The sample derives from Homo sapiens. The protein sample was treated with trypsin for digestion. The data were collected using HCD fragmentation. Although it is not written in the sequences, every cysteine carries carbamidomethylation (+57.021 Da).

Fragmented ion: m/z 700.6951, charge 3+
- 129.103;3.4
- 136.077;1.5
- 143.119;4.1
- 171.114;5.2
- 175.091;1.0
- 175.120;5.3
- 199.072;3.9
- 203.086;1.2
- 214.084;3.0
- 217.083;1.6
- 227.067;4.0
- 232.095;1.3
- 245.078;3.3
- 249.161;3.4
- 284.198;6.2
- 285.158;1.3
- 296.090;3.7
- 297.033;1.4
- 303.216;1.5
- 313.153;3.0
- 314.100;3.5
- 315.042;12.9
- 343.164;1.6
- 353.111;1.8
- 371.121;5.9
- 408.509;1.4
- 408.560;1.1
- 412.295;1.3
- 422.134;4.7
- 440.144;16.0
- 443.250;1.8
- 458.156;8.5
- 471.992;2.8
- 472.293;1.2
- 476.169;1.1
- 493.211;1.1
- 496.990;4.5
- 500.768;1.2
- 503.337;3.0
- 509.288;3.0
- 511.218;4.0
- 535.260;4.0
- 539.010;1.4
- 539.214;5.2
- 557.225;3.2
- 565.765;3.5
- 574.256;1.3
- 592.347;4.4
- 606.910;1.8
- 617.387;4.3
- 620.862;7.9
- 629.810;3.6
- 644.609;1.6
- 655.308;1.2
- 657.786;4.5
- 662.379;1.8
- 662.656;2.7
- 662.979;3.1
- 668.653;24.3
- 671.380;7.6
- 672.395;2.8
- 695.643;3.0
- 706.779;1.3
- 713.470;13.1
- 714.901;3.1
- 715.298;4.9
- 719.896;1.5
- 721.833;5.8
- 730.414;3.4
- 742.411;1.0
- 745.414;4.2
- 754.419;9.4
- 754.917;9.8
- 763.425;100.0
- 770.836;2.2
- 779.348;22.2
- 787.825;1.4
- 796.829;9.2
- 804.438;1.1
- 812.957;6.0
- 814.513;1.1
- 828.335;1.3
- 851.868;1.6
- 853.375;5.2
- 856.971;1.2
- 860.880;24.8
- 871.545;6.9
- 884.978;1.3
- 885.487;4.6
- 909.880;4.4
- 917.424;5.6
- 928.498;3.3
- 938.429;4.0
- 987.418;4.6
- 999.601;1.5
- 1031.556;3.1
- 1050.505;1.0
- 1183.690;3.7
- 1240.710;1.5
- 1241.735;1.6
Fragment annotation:
175.120 → y1
303.216 → y2
503.337 → y4
713.470 → y6
814.513 → y7
871.545 → y8
999.601 → y9
1183.690 → y11
592.347 → y11(2+)
1240.710 → y12
620.862 → y12(2+)
671.380 → y13(2+)
714.901 → y14(2+)
763.425 → y15(2+)
812.957 → y16(2+)
884.978 → y18(2+)
928.498 → y19(2+)
245.078 → b2
476.169 → b5
662.379 → y13-18(2+)
754.419 → y15-18(2+)
754.917 → y15-17(2+)
804.438 → y16-17(2+)
227.067 → b2-18
314.100 → b3-18
371.121 → b4-18
458.156 → b5-18
557.225 → b6-18
217.083 → a2
214.084 → internal-SGS-18
232.095 → internal-SGS
313.153 → internal-PSQ
343.164 → internal-PSTG
Candidate peptides:
1) EDSGSVPSTGPSQGTPISLKR (0.99)
Mods: none | Intensity explained: 45% | Cleavages seen: 15 of 20 | Protein match: Chromatin assembly factor 1 subunit A (CHAF1A, Q13111)